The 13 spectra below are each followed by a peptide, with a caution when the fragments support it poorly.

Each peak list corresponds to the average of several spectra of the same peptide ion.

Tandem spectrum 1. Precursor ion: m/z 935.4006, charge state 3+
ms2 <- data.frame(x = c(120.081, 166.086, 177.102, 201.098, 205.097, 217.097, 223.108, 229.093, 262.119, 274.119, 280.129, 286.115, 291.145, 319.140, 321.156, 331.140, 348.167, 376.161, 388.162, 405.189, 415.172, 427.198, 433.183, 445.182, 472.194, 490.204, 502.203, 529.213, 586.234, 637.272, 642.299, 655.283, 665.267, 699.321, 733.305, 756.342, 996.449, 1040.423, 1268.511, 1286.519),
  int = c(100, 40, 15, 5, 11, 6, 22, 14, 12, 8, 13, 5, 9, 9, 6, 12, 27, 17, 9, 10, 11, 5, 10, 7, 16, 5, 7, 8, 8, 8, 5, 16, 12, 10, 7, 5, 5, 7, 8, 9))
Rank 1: GSGFGGGYGGGGFGGGGFGGGGFGGGGIGGGGFGGF (confidence 60%)
Peak identities:
y1	166.086
y2	223.108
y3	280.129
y4	427.198
y8	655.283
y13	996.449
b17	1286.519
y2-H2O	205.097
y3-H2O	262.119
b4-H2O	331.140
b5-H2O	388.162
b6-H2O	445.182
b7-H2O	502.203
b8-H2O	665.267
b13-H2O	1040.423
b17-H2O	1268.511
int. GGGG	229.093
int. GFGG	319.140
F immonium	120.081

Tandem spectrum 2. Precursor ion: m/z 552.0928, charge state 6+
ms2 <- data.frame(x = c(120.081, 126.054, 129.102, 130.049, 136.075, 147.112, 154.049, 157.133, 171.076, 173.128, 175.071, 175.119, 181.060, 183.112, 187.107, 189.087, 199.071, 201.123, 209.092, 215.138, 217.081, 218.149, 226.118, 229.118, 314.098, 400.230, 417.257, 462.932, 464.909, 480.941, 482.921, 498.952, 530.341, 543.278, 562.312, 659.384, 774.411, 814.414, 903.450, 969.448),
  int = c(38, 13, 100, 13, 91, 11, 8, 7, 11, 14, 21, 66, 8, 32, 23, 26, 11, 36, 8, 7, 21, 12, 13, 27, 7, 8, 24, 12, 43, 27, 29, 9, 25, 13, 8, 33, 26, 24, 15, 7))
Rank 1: LDSELKNM[Oxidation]QDM[Oxidation]VEDYRNKYEDEINKR (confidence 90%)
Taxon: Homo sapiens
Peak identities:
y1	175.119
y3	417.257
y4	530.341
y5	659.384
y6	774.411
y7	903.450
y12^2+	814.414
y12^3+	543.278
b2	229.118
y3-NH3	400.230
a2	201.123
int. SE-CO	189.087
int. SE-H2O	199.071
int. SE	217.081
int. YRNK	562.312
Y immonium	136.075

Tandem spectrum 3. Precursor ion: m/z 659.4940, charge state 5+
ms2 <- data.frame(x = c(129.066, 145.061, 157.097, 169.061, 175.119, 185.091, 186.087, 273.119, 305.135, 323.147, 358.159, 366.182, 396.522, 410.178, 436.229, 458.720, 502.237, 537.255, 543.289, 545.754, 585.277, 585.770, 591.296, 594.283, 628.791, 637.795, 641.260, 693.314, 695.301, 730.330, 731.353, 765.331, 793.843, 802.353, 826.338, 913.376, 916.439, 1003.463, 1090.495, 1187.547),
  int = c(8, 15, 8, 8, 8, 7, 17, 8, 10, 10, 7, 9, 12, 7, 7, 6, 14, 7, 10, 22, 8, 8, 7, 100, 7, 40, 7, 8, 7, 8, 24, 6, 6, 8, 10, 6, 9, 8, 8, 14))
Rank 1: QHSSGSGQSPGHDQRGSGSGQSPSSGQHGTGFGR (confidence 90%)
Peak identities:
y1	175.119
y4	436.229
y7	731.353
y7^2+	366.182
y9	916.439
y9^2+	458.720
y10	1003.463
y10^2+	502.237
y11	1090.495
y11^2+	545.754
y12	1187.547
y12^3+	396.522
y13^2+	637.795
y15^2+	730.330
b7	641.260
b16^2+	802.353
y12-H2O^2+	585.277
y12-NH3^2+	585.770
y13-H2O^2+	628.791
y14-NH3^2+	693.314
b15-NH3^2+	765.331
b16-NH3^2+	793.843
int. SG	145.061
int. SP-CO	157.097
int. SP	185.091
int. GQ	186.087
int. SGQ	273.119
int. GQH	323.147
int. SGQH	410.178
int. HDQR	537.255

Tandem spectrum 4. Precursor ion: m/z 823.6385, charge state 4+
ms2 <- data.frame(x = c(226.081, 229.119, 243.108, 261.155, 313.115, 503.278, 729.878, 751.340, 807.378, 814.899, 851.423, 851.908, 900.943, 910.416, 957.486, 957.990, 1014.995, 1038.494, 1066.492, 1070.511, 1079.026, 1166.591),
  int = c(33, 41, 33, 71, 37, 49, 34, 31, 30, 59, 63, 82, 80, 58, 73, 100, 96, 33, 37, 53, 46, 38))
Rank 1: TSQNSELNNM[Oxidation]QDLVEDYKKKYEDEINK (confidence 90%)
Taxon: Homo sapiens
Peak identities:
y2	261.155
y4	503.278
y7	910.416
y8	1038.494
y9	1166.591
y13^2+	851.423
y14^2+	900.943
y15^2+	957.486
y16^2+	1014.995
y17^2+	1079.026
y17-NH3^2+	1070.511
int. DL	229.119
int. QN	243.108
y15^2+ isotope	957.990

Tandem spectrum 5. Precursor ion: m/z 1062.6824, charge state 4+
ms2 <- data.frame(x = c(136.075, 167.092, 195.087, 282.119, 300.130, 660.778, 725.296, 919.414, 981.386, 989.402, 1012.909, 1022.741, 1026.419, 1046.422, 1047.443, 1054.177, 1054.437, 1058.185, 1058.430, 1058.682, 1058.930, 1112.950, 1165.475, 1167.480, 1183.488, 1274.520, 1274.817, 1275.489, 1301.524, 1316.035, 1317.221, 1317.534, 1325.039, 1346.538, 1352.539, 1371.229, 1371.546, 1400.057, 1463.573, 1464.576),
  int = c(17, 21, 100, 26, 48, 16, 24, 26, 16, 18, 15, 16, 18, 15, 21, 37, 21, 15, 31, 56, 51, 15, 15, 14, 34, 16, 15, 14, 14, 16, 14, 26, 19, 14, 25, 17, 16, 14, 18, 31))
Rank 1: HGSGSGQSSGFGHHESSSWQSSGYTQHGSGSGHSSSYEQHGS (confidence 90%)
Taxon: Homo sapiens
Peak identities:
y3	300.130
y9	981.386
y15	1463.573
y27^2+	1400.057
y28^2+	1464.576
b2	195.087
b3	282.119
b11	989.402
b12	1046.422
b13	1183.488
b14^2+	660.778
b15^2+	725.296
b20^2+	1012.909
y23-H2O^2+	1167.480
b13-H2O	1165.475
b26-NH3^2+	1316.035
a2	167.092
prec-H2O^4+	1058.185
prec-NH3^4+	1058.430
Y immonium	136.075
prec-NH3^4+ isotope	1058.682
prec-NH3^4+ 2nd isotope	1058.930

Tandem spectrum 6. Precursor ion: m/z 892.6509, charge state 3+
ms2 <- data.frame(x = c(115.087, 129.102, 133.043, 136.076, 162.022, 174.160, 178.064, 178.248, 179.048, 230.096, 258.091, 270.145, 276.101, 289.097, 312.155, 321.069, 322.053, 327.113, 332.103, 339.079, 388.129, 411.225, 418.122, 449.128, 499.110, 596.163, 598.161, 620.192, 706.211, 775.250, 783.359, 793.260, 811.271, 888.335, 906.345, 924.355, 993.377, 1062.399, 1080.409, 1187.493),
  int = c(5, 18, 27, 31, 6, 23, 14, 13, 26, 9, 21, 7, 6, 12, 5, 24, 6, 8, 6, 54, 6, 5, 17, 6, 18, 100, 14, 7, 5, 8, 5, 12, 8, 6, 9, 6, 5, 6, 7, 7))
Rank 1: TGSC[Carbamidomethyl]C[Carbamidomethyl]GSTLSSLSYGGGC[Carbamidomethyl]C[Carbamidomethyl]QPC[Carbamidomethyl]C[Carbamidomethyl]C[Carbamidomethyl] (confidence 90%)
Peak identities:
y1	179.048
y2	339.079
y3	499.110
y4	596.163
b8	811.271
b9	924.355
y2-H2O	321.069
b4-H2O	388.129
b8-H2O	793.260
b9-H2O	906.345
b10-H2O	993.377
b11-H2O	1080.409
int. PC[Carbamidomethyl]-CO	230.096
int. PC[Carbamidomethyl]	258.091
int. C[Carbamidomethyl]Q	289.097
int. GGGC[Carbamidomethyl]	332.103
int. PC[Carbamidomethyl]C[Carbamidomethyl]	418.122
int. C[Carbamidomethyl]C[Carbamidomethyl]Q	449.128
C(cam) immonium	133.043
Y immonium	136.076

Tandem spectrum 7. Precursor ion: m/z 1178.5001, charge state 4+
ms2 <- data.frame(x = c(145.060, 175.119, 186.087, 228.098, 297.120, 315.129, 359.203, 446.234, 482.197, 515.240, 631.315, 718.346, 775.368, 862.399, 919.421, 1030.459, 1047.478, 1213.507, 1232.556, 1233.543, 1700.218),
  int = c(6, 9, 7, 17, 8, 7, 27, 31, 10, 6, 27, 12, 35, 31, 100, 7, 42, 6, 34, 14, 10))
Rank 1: GSTSGQSSSC[Carbamidomethyl]GQHGATSGQSSSHGQHGSGSSQSSRYGQQGSGSGQSPSR (confidence 60%)
Peak identities:
y1	175.119
y3	359.203
y4	446.234
y6	631.315
y7	718.346
y8	775.368
y9	862.399
y10	919.421
y11	1047.478
y13	1232.556
b2	145.060
y11-NH3	1030.459
y11-H2O^2+	515.240
b3-H2O	228.098
b4-H2O	315.129
int. GQ	186.087
y13 isotope	1233.543

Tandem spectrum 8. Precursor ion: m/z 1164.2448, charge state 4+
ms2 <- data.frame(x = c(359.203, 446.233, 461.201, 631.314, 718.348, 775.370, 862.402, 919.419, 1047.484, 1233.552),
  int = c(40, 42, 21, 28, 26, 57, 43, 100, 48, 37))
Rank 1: STSGQSSSC[Carbamidomethyl]GQHGATSGQSSSHGQHGSGSSQSSRYGQQGSGSGQSPSR (confidence 60%)
Peak identities:
y3	359.203
y4	446.233
y6	631.314
y7	718.348
y8	775.370
y9	862.402
y10	919.419
y11	1047.484
b5	461.201

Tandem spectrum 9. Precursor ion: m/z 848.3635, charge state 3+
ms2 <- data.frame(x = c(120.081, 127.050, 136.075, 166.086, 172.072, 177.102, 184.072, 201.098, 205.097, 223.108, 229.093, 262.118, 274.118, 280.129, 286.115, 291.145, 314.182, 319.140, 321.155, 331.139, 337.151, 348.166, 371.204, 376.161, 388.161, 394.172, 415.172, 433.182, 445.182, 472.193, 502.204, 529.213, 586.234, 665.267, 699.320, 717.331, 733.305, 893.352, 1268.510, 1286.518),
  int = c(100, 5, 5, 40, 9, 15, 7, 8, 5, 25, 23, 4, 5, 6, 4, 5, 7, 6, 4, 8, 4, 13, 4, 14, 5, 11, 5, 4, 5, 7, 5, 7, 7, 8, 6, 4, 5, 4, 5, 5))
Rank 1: GSGFGGGYGGGGFGGGGFGGGGFGGGGIGGGGF (confidence 60%)
Peak identities:
y1	166.086
y2	223.108
y3	280.129
y4	337.151
y5	394.172
b17	1286.518
y2-H2O	205.097
y3-H2O	262.118
y4-H2O	319.140
b2-H2O	127.050
b3-H2O	184.072
b4-H2O	331.139
b5-H2O	388.161
b6-H2O	445.182
b7-H2O	502.204
b8-H2O	665.267
b12-H2O	893.352
b17-H2O	1268.510
int. GGG	172.072
int. GGGG	229.093
F immonium	120.081
Y immonium	136.075

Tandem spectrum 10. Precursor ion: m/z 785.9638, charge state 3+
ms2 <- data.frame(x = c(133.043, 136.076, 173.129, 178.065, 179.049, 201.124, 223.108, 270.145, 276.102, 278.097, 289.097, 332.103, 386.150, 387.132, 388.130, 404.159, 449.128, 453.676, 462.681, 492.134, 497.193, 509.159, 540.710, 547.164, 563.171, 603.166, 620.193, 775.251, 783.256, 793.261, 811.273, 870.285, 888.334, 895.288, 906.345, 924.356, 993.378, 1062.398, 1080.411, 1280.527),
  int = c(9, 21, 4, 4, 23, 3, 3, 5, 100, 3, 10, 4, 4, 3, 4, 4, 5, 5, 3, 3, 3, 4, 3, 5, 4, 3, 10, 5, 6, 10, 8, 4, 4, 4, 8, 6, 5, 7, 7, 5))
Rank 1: TGSC[Carbamidomethyl]C[Carbamidomethyl]GSTLSSLSYGGGC[Carbamidomethyl]C[Carbamidomethyl]QPC[Carbamidomethyl] (confidence 90%)
Peak identities:
y1	179.049
y2	276.102
y3	404.159
y8	895.288
b8	811.273
b9	924.356
y3-H2O	386.150
y3-NH3	387.132
y4-NH3	547.164
b4-H2O	388.130
b8-H2O	793.261
b9-H2O	906.345
b10-H2O	993.378
b11-H2O	1080.411
b13-H2O	1280.527
int. LS-CO	173.129
int. LS	201.124
int. C[Carbamidomethyl]Q	289.097
int. GGGC[Carbamidomethyl]	332.103
int. C[Carbamidomethyl]C[Carbamidomethyl]Q	449.128
C(cam) immonium	133.043
Y immonium	136.076

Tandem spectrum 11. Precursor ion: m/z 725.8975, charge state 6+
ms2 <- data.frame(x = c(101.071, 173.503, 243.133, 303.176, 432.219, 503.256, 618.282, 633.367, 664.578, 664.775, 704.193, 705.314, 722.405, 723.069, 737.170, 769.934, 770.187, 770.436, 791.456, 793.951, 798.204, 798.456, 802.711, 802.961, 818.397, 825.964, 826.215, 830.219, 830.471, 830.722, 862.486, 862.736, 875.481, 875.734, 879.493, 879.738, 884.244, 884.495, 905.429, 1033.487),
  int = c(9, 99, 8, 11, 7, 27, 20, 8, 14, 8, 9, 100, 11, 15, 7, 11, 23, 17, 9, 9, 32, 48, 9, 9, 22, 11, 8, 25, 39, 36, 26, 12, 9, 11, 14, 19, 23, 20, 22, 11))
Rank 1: IEISELNRVIQRLRSEIDNVKKQISNLQQSISDAEQR (confidence 90%)
Taxon: Homo sapiens
Peak identities:
y2	303.176
y3	432.219
y4	503.256
y5	618.282
y6	705.314
y7	818.397
y8	905.429
y9	1033.487
b2	243.133
b18^3+	722.405
Q immonium	101.071

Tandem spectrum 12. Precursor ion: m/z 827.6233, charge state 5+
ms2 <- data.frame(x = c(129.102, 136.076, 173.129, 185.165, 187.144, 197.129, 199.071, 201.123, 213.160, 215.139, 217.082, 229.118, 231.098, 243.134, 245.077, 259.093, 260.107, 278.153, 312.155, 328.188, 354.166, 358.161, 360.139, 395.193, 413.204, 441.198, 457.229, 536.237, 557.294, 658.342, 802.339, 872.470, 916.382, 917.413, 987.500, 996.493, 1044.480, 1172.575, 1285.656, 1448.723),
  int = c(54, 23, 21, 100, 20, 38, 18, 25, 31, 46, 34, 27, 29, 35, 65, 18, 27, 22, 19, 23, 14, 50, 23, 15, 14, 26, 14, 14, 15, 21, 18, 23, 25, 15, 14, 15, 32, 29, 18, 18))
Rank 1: VLDELTLTKADLEMQIESLTEELAYLKKNHEEEMK (confidence 90%)
Taxon: Homo sapiens
Peak identities:
y2	278.153
y4	536.237
y6	802.339
y7	916.382
y8	1044.480
y9	1172.575
y10	1285.656
y11	1448.723
y16^2+	996.493
b2	213.160
b3	328.188
b4	457.229
y1-H2O	129.102
y4-NH3^2+	260.107
a2	185.165
int. SL-CO	173.129
int. LT-CO	187.144
int. LT-H2O	197.129
int. ES-H2O	199.071
int. SL	201.123
int. LT	215.139
int. ES	217.082
int. LD	229.118
int. TE	231.098
int. EL	243.134
int. DE	245.077
int. EE	259.093
int. LDE	358.161
int. TEE	360.139
Y immonium	136.076

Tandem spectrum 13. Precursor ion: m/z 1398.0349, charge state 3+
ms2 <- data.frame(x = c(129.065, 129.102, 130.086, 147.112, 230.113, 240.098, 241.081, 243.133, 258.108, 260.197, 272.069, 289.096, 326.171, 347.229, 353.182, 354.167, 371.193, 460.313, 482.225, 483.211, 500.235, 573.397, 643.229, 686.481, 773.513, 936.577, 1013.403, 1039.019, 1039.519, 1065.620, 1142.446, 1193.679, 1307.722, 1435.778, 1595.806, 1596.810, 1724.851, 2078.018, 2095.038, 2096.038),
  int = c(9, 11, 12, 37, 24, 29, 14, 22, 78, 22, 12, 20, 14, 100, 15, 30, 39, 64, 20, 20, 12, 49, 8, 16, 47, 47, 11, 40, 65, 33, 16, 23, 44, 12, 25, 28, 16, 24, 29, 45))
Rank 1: QMIQEQISNLEAQITDVRQEIEC[Carbamidomethyl]QNQEYSLLLSIK (confidence 90%)
Taxon: Homo sapiens
Peak identities:
y1	147.112
y2	260.197
y3	347.229
y4	460.313
y5	573.397
y6	686.481
y7	773.513
y8	936.577
y9	1065.620
y10	1193.679
y11	1307.722
y12	1435.778
y13	1595.806
y14	1724.851
y17	2095.038
y1-H2O	129.102
y1-NH3	130.086
y17-NH3	2078.018
y17-H2O^2+	1039.019
y17-NH3^2+	1039.519
int. QE-CO	230.113
int. QE-H2O	240.098
int. LE	243.133
int. QE	258.108
int. C[Carbamidomethyl]Q	289.096
int. IQE-H2O	353.182
int. IQE	371.193
int. QEIE	500.235
y13 isotope	1596.810
y17 isotope	2096.038

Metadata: Sample species: Homo sapiens. MS/MS fragmentation: HCD.